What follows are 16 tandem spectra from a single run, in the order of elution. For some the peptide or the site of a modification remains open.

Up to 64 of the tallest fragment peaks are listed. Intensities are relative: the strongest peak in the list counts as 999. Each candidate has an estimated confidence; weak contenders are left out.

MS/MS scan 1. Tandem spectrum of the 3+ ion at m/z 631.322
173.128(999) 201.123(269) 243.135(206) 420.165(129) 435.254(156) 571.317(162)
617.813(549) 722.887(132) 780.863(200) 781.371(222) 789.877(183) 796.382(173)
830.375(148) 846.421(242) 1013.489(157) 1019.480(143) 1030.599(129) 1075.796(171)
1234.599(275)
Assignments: 571.32 y5; 617.81 y11^2; 789.88 y14^2; 846.42 y15^2; 201.12 b2; 780.86 y14-18^2; 781.37 y14-17^2; 173.13 a2; 243.14 LE internal
Matches: {"SILENTPQSHVDHSSLK": "fairly confident"}
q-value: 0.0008

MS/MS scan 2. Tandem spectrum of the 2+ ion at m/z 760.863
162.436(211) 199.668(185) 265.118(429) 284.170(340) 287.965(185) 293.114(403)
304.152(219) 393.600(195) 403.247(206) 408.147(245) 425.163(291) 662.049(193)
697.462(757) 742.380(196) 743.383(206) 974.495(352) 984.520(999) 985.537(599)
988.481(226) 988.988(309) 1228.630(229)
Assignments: 284.17 y2; 984.52 y8; 293.11 b2; 408.15 b3; 742.38 y6-17; 265.12 a2; 743.38 y6-17 M+1
Matches: {"YEDQPQQFSIHK picked at isotope +1": "leaning"}

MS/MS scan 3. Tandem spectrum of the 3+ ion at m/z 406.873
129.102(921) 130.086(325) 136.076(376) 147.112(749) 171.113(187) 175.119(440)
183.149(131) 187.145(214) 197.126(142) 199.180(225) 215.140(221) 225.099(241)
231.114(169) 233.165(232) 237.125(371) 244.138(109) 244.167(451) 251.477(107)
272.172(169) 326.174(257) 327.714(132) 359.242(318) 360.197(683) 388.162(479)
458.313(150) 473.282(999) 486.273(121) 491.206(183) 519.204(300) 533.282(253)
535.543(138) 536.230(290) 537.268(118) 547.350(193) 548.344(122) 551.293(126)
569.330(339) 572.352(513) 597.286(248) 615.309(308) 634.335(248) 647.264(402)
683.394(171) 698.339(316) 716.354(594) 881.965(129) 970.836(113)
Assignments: 175.12 y1; 360.20 y3; 473.28 y4; 572.35 y5; 225.10 b2; 388.16 b3; 519.20 b4; 647.26 b5; 683.39 y6-17; 491.21 a4; 136.08 imm(Y)
Matches: {"HSYMQVINAR": "confident"}
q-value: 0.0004

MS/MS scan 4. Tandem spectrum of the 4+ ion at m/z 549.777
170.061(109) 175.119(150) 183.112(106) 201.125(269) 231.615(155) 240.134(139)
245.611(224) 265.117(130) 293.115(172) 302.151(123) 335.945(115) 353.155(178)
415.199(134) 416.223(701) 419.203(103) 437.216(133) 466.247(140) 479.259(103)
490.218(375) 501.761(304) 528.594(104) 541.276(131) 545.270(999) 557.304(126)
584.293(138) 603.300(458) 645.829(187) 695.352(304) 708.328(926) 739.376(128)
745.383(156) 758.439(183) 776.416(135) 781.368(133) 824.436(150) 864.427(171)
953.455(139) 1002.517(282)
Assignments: 175.12 y1; 416.22 y4; 545.27 y5; 708.33 y6; 864.43 y8; 353.16 b3; 490.22 b4; 245.61 b4^2; 603.30 b5; 302.15 b5^2; 415.20 b7^2; 695.35 b12^2; 584.29 b10-18^2; 265.12 YE-28 internal; 293.12 YE internal
Matches: {"HSQHLPEKVEFGVYESGPR": "confident"}
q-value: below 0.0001

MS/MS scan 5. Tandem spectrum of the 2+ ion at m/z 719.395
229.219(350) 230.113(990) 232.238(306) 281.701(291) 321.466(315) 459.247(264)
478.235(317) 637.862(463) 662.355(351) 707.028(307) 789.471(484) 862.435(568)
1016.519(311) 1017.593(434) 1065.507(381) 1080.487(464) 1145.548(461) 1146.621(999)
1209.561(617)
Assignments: 789.47 y7; 1146.62 y10; 637.86 y11^2; 1065.51 b9
Matches: {"YKEEVSTVELIK": "fairly confident"}
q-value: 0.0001

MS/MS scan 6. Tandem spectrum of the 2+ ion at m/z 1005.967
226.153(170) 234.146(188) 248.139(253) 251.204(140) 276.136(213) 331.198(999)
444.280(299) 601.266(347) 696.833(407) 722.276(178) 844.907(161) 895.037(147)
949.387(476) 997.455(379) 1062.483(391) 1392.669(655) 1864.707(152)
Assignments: 234.15 y2; 331.20 y3; 444.28 y4; 1392.67 y12; 696.83 y12^2; 276.14 b2; 601.27 b5-18; 248.14 a2; 997.46 prec-17^2; 226.15 PK internal
Matches: {"QFLDDPKYSNDEDLPSK": "fairly confident"}
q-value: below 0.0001

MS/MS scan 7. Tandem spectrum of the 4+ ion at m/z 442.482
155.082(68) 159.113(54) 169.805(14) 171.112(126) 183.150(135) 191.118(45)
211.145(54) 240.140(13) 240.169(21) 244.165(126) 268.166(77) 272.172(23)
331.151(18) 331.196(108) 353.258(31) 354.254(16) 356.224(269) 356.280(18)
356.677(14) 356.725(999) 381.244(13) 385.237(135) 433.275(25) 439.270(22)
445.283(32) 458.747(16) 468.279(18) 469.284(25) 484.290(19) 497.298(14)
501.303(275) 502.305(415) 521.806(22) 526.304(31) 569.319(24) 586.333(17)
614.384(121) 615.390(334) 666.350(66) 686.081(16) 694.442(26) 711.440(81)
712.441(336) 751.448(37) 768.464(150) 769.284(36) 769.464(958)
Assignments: 615.39 y5; 712.44 y6; 356.73 y6^2; 769.46 y7; 385.24 y7^2; 155.08 GP internal; 171.11 GL internal; 268.17 LGP internal; 469.28 QLAR internal
Matches: {"SDPSEQPSGLGPQLARK": "tentative"}

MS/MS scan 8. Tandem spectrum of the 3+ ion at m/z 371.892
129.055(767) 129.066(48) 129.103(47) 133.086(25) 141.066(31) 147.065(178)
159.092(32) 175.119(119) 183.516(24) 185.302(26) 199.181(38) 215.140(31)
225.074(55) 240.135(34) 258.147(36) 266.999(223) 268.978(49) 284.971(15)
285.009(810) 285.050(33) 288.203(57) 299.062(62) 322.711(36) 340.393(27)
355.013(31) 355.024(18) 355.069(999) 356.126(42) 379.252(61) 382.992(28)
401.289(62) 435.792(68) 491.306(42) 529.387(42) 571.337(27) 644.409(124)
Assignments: 175.12 y1; 288.20 y2; 401.29 y3; 529.39 y4; 644.41 y5; 322.71 y5^2; 379.25 y6^2; 435.79 y7^2; 491.31 y8-18^2
Matches: {"GGELLDKILR": "fairly confident"}
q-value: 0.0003

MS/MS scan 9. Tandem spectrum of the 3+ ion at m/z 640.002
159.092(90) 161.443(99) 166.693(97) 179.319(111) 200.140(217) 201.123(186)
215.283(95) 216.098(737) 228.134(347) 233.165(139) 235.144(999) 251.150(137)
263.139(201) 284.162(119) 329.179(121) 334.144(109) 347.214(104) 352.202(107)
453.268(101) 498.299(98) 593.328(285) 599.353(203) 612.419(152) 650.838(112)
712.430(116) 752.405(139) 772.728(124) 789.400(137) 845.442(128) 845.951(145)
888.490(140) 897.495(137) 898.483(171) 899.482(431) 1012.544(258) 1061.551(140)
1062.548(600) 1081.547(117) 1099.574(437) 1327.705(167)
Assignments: 498.30 y4; 599.35 y5; 712.43 y6; 1012.54 y9; 1099.57 y10; 263.14 b2; 235.14 a2
Matches: {"YVTNIDLSDNAITHITK": "fairly confident"}
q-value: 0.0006

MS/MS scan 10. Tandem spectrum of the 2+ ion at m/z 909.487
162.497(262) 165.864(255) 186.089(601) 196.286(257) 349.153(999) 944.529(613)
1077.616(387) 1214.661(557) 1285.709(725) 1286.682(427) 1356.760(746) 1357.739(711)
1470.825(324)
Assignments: 944.53 y8; 1214.66 y11; 1285.71 y12; 1356.76 y13; 186.09 b2; 349.15 b3
Matches: {"ANYIAANGVFHTVTALR": "fairly confident"}
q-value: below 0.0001

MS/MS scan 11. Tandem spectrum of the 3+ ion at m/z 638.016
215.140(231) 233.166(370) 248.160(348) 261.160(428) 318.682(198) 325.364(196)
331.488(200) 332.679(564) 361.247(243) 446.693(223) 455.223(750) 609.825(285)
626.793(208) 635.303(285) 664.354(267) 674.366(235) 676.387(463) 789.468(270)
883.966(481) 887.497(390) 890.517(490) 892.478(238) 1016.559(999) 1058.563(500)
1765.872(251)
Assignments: 248.16 y2; 361.25 y3; 676.39 y6; 789.47 y7; 890.52 y8; 892.48 y17^2; 664.35 b7; 332.68 b7^2; 455.22 b9^2; 883.97 y17-17^2; 609.83 b12-18^2; 215.14 IT internal
Matches: {"KNGGLGHMNITLLSDITK": "fairly confident"}
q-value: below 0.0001

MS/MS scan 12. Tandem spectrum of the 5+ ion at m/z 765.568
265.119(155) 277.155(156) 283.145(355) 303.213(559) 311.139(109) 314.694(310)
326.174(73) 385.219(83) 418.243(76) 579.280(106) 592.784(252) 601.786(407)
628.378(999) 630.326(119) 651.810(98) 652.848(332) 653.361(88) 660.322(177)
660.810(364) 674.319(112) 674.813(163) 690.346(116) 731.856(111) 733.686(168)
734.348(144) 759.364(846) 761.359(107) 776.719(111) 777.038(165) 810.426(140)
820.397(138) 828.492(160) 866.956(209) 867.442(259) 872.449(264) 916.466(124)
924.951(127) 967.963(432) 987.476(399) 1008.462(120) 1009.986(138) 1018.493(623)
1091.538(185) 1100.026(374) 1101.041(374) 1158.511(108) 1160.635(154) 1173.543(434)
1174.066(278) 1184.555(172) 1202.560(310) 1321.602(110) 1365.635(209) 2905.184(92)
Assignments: 303.21 y2; 418.24 y3; 628.38 y5; 314.69 y5^2; 828.49 y7; 1160.64 y10; 866.96 y15^2; 967.96 y17^2; 1018.49 y18^2; 1100.03 y19^2; 733.69 y19^3; 1173.54 y20^2; 820.40 y21^3; 734.35 y32^5; 385.22 b3; 630.33 b6; 759.36 b7; 872.45 b8; 987.48 b9; 1202.56 b11; 601.79 b11^2; 1365.64 b12; 1009.99 y18-17^2; 1184.56 b11-18; 592.78 b11-18^2; 674.32 b12-18^2; 674.81 b12-17^2; 265.12 TY internal; 277.16 YI internal; 283.15 FY-28 internal; 311.14 FY internal
Matches: {"RLDSTGELDNTYIFYTSDNGYHTGQFSLPIDKR": "confident"}
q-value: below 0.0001

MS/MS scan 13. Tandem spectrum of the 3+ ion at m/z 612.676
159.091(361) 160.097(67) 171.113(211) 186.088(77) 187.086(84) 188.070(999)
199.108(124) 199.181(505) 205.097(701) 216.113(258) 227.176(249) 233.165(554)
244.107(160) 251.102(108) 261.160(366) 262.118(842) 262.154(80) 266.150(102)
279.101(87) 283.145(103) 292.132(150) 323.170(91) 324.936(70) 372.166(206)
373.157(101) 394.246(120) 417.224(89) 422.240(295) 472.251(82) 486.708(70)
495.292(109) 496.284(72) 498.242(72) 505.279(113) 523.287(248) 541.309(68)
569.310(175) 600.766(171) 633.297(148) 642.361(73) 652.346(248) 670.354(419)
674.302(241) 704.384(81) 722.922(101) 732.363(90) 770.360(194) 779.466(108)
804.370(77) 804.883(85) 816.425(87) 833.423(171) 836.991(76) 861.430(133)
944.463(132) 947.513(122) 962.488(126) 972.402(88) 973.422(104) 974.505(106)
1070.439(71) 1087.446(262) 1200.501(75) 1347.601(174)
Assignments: 704.38 y7; 947.51 y9; 722.92 y14^2; 779.47 y15^2; 836.99 y16^2; 279.10 b2; 251.10 a2
Matches: {"YDILLTAVKDATNTGIK": "fairly confident"}
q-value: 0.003
Probable co-eluting peptide: ILFIFIDSDHTDNQR (3+, m/z 611.98): 227.18 b2; 417.22 y3; 633.30 y5; 770.36 y6; 1087.45 y9; 1347.60 y11

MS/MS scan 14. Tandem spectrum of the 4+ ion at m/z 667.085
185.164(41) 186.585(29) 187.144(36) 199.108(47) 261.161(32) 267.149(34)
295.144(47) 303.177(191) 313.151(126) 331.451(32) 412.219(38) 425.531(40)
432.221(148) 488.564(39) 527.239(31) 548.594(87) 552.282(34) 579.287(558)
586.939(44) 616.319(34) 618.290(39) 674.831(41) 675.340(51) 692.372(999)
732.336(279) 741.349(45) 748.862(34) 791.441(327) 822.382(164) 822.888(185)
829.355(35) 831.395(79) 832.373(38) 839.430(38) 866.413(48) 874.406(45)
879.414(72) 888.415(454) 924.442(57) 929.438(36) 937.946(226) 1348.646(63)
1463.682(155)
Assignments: 303.18 y2; 432.22 y3; 579.29 y4; 692.37 y5; 791.44 y6; 295.14 b2; 552.28 b4; 618.29 b9^2; 1348.65 b10; 674.83 b10^2; 1463.68 b11; 732.34 b11^2; 488.56 b11^3; 831.40 b13^2; 888.42 b14^2; 937.95 b15^2; 675.34 y5-17; 822.38 b13-18^2; 822.89 b13-17^2; 879.41 b14-18^2; 929.44 b15-17^2; 267.15 a2; 199.11 PT internal; 261.16 LF internal; 313.15 PTN internal; 412.22 PTNV internal
Matches: {"FFKEHDFFHLDPTNVVLFEQR": "confident"}
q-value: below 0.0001

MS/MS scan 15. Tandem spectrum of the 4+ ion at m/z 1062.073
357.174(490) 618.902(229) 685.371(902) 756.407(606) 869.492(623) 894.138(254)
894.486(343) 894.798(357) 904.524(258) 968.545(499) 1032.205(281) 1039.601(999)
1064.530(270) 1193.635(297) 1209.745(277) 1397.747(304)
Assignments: 685.37 y5; 756.41 y6; 869.49 y7; 1039.60 y9; 357.17 b3; 904.52 b8; 894.14 b25^3
Matches: {"LDQVVIHVGALNVKESQELAQHAAEIGADGIAVIAPFFFK": "tentative"}

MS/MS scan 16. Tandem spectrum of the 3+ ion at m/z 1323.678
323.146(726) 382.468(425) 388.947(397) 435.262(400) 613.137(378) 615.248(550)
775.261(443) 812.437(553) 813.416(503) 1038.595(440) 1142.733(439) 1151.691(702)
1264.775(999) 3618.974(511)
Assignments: 812.44 y7; 1151.69 y10; 1264.78 y11; 323.15 b3; 615.25 b5
Matches: {"NHAYEPLASFLDFITYSYMIDNVILLITGTLHQR": "tentative"}

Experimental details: Sample from Mus musculus. Cleaved with trypsin. The instrument in this experiment was Orbitrap Exploris 480; ions were fragmented by HCD.